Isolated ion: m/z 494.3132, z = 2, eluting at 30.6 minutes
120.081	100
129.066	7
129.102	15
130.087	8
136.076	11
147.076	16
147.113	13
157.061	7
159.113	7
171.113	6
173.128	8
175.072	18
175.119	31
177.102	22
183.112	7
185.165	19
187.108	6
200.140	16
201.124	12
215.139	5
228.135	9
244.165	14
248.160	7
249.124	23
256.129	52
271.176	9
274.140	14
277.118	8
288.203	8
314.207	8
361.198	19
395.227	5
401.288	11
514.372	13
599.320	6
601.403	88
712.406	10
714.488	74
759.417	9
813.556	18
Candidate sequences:
1) SSVISLILR (prob. 0.99)
Modifications: none; Molecular formula: C44H82N12O13; Monoisotopic mass: 986.6124 Da; Cleavages seen: 7 of 8; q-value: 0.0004; Residues whose order the peaks leave open: none
Ion assignments:
147.076  a(2)
157.061  b(2)-H2O
159.113  int(SV-CO)
173.128  int(IS-CO)
175.072  b(2)
175.119  y(1)
183.112  int(IS-H2O)
187.108  int(SV)
201.124  int(IS)
256.129  b(3)-H2O
271.176  y(2)-NH3
274.140  b(3)
288.203  y(2)
314.207  int(ISL)
401.288  y(3)
514.372  y(4)
601.403  y(5)
714.488  y(6)
813.556  y(7)

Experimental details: Cleavage enzyme: trypsin. The mass spectrometer was Q Exactive.